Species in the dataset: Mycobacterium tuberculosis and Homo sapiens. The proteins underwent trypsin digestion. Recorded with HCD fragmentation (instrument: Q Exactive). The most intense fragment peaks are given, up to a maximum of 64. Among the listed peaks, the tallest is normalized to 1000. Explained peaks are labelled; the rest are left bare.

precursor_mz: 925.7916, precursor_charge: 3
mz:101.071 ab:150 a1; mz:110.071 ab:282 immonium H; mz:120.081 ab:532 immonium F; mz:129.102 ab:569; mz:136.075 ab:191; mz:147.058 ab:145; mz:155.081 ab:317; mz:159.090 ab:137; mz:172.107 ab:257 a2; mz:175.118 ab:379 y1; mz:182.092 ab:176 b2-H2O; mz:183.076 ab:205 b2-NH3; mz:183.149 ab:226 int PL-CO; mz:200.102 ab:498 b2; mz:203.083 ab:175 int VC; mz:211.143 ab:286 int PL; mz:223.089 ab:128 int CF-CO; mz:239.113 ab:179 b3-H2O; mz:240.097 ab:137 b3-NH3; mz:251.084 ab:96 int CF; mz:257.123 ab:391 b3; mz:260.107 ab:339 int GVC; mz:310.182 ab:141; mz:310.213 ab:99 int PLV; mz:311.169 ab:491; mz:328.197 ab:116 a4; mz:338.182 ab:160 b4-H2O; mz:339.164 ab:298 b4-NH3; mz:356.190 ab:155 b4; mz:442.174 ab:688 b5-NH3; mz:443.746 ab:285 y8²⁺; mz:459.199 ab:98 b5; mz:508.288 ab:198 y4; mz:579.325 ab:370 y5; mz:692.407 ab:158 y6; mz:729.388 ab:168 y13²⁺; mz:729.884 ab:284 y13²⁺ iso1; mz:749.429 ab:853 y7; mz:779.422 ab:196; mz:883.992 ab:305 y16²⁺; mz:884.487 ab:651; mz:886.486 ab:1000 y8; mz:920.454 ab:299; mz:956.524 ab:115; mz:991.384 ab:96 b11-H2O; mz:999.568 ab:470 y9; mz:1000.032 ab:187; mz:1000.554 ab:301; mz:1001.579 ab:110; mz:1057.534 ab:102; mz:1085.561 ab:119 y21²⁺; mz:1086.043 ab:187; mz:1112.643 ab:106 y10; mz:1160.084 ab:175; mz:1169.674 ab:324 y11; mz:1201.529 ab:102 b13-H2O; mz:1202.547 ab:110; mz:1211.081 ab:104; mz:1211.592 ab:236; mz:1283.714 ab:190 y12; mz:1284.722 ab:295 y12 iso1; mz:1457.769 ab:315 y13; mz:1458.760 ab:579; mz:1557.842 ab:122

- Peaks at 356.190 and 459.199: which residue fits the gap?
  They sit 103.009 apart, and that matches cysteine (C) (residue mass 103.009).

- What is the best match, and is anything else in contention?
  1) QAGVCFGDSGSPLVC(pam)NGLIHGIASFVR [90%]

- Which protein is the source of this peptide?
  Neutrophil elastase (ELANE, P08246, Homo sapiens), residues 194 to 220.